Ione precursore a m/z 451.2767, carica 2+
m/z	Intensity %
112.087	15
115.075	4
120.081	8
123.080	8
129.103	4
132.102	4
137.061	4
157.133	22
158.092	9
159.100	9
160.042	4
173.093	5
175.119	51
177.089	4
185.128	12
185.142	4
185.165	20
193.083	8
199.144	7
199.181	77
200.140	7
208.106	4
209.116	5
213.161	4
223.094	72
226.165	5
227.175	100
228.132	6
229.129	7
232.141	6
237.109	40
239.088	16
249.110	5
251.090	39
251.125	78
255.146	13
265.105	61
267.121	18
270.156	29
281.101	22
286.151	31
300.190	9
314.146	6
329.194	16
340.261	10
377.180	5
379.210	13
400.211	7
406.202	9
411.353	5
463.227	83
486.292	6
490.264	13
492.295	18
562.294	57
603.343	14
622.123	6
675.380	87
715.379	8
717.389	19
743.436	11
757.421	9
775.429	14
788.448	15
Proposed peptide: ILLVGGSSR
Chance of being right: 0.99
Modifications: none | Elemental formula: C39H72N12O12 | Precursor mass error: -0.5 ppm | Explained intensity: 39% | Cleavages seen: 5 of 8 | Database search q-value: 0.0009 | Measured neutral mass: 900.539 Da | Stretches of unproven order: G6-S8
Annotated peaks:
immonium R-NH3	112.087
y1-NH3	158.092
y1	175.119
a2	199.181
b2	227.175
b3	340.261
y4	406.202
y5	463.227
y6	562.294
y7	675.380

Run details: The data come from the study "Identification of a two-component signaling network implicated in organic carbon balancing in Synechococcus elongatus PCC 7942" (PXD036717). This sample is of Synechococcus elongatus PCC 7942 = FACHB-805 origin. The study looks for two-component signaling proteins in Synechococcus elongatus PCC 7942 that may sense sugar or energy status, using a strain engineered to export sucrose (CscB-SPS). Proximity labeling with APEX2 fused to RpaA, CikB, ManS or NblS mapped the protein interactors of each factor against the parent strain without the fusion. The runs here are combined search outputs for each bait-versus-control comparison. Sample details: strain: PCC 7942; material: cells; genotype: sucrose export strain (CscB-SPS); extract: streptavidin-enriched biotinylated proteins; comparison: ManS-APEX2 bait versus parent strain without fusion. Cleavage enzyme: trypsin. Spectra from Q Exactive. Multiply charged fragments may be listed at their singly charged m/z, since the data were charge-deconvoluted.